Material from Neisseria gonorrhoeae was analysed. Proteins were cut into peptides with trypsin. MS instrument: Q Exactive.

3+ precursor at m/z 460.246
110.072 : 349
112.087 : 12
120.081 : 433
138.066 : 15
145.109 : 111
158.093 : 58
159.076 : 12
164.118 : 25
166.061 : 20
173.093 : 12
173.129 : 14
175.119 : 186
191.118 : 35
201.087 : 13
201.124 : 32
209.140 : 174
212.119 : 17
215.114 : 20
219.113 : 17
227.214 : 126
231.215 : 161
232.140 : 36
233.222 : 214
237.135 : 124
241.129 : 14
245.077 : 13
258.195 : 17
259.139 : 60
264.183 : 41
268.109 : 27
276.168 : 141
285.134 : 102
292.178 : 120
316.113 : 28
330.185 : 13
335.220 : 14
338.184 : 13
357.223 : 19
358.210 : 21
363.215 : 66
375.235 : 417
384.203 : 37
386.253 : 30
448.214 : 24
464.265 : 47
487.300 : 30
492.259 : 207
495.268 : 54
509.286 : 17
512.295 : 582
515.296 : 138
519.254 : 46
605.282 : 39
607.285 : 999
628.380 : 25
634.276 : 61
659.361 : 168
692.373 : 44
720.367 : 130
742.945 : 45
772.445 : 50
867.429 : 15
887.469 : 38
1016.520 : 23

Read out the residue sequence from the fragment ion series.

With a charge of 3+, the precursor at m/z 460.246 amounts to 1377.716 Da as a neutral molecule.

y ladder as read from the C-terminus, with water plus a proton (19.018) as the base:
y1 175.119: +156.101 = R
y2 276.168: +101.049 = T
y3 375.235: +99.067 = V
y4 512.295: +137.060 = H
y5 659.361: +147.066 = F
y6 772.445: +113.084 = L/I
y7 887.469: +115.024 = D
y8 1016.520: +129.051 = E
From the end of the y ladder to the whole peptide (MH+): 362.20 = maybe A + F, after taking off the terminal +144.10; order not shown

b ions in order from the N-terminus, measured from a proton (1.007):
b1 292.178: +291.171 = F with the terminal +144.10
b2 363.215: +71.037 = A
b3 492.259: +129.044 = E
b4 607.285: +115.026 = D
b5 720.367: +113.082 = L/I
b6 867.429: +147.062 = F

Answer: the peptide is [iTRAQ4plex]-FAEDLFHVTR, with calculated mass 1377.716 Da. The mass differences alone cannot distinguish L from I.

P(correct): 99%
Matched peaks:
- imm H, 110.072
- imm R-NH3, 112.087
- imm F, 120.081
- whole tag, 145.109
- y1-NH3+, 158.093
- internal AE-CO, 173.093
- internal VT-CO, 173.129
- y1+, 175.119
- internal AE, 201.087
- internal VT, 201.124
- internal HV-CO, 209.140
- internal HV, 237.135
- internal ED, 245.077
- y2-NH3+, 259.139
- a1+, 264.183
- y2+, 276.168
- internal FH, 285.134
- b1+, 292.178
- internal AED, 316.113
- y5++, 330.185
- a2+, 335.220
- internal HVT, 338.184
- y3-H2O+, 357.223
- y3-NH3+, 358.210
- b2+, 363.215
- y3+, 375.235
- internal FHV, 384.203
- a3+, 464.265
- b3+, 492.259
- y4-NH3+, 495.268
- y4+, 512.295
- b4+, 607.285
- y5+, 659.361
- a5+, 692.373
- b5+, 720.367
- y6+, 772.445
- b6+, 867.429
- y7+, 887.469
- y8+, 1016.520
Probably co-isolated: [iTRAQ4plex]-LAGELIDASEGR, charge 3, m/z 458.92; its peaks: y2+ 232.140, b3+ 386.253, y4+ 448.214, b4+ 515.296, y5+ 519.254, b5+ 628.380, y6+ 634.276